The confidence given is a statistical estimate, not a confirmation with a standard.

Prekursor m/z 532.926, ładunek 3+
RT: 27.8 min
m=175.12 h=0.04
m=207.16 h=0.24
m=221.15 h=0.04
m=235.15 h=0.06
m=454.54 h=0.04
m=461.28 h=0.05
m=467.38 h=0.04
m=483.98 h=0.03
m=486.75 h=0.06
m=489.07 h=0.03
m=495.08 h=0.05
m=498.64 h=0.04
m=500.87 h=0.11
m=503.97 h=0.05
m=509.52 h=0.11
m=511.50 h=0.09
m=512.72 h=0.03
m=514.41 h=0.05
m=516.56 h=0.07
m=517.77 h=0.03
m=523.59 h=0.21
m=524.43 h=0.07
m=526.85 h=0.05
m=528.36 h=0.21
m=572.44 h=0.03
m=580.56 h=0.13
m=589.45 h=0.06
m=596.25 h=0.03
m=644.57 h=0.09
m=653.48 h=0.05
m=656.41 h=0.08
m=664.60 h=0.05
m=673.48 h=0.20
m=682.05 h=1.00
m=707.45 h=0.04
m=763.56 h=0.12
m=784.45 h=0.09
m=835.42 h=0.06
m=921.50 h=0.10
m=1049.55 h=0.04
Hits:
1) AYGQQQHQQPQQR (prob. 99%)
Elemental formula: C66H101N25O22
Monoisotopic mass: 1595.7553 Da
Matched intensity: 61%
Cleavages seen: 10 of 12
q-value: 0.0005
Protein: Heterogeneous nuclear ribonucleoprotein U-like protein 2 isoform X1 (HNRNPUL2, A0ABM5F445)
Residues: 708-720
Organism: Pogona vitticeps
Peak assignments:
  175.12 y1 +R
  528.36 y4 +PQQ
  656.41 y5 +Q
  784.45 y6 +Q
  921.50 y7 +H
  461.28 y7++
  1049.55 y8 +Q
  589.45 y9++ +Q
  653.48 y10++ +Q
  682.05 y11++ +G
  763.56 y12++ +Y
  509.52 y12+++
  235.15 b2 +AY
  673.48 y11-NH3++
  207.16 a2

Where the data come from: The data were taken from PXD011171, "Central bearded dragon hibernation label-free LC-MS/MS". Taxon: Pogona vitticeps. The study profiles transcriptome and proteome changes across the hibernation season in a reptile, the central bearded dragon. Brain, heart and skeletal muscle were taken from three male animals per time point; proteomics compared late hibernation with 2 months post-arousal using label-free quantification. Digest: trypsin. Instrument = Orbitrap Fusion Lumos. Fragments were measured at unit resolution, so match them within 0.5 m/z.